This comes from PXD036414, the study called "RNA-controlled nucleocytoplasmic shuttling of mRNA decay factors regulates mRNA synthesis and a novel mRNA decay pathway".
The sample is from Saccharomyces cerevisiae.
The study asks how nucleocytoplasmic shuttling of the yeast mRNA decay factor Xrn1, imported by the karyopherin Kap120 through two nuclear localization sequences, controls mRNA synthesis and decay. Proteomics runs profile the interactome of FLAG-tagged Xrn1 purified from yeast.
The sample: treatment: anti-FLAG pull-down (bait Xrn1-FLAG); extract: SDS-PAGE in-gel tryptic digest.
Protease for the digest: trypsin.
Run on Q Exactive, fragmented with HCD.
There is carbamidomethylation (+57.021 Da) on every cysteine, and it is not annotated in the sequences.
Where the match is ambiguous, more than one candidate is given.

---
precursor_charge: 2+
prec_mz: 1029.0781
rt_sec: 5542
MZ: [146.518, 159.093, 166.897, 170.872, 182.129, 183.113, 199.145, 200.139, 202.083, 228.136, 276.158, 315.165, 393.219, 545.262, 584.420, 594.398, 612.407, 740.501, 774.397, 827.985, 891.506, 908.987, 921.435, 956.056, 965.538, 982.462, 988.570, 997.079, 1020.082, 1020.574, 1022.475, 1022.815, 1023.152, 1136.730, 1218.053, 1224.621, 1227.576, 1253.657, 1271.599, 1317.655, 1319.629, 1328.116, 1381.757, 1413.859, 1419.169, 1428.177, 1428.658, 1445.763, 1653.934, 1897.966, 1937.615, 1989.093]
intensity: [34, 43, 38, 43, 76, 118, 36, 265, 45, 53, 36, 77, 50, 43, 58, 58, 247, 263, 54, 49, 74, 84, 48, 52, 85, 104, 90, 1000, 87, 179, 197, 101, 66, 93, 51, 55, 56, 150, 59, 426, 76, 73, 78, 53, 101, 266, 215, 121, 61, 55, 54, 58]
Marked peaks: 276.158 is y2 +EK, 774.397 is y6, 921.435 is y7 +M(ox), 1317.655 is y10 +PWL, 1445.763 is y11 +K, 612.407 is b6, 740.501 is b7 +K, 1136.730 is b10 +PWL, 1653.934 is b14, 891.506 is b15++ +Q, 1253.657 is y10-CH4SO, 1381.757 is y11-CH4SO, 594.398 is b6-H2O, 997.079 is p-CH4SO++, 1020.082 is p-H2O++, 1020.574 is p-NH3++, 159.093 is imm(W)
Candidate: KLIGSIKPWLM(ox)EQLQEK
Probability: 90%
Next best: none
Formula: C94H157N23O26S; Explained intensity: 51%; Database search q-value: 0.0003; Organism: Saccharomyces cerevisiae; Neutral mass: 2056.142 Da; Order not fixed by the main ion series: K1-I6, P8-L10, E12-L14, E16-K17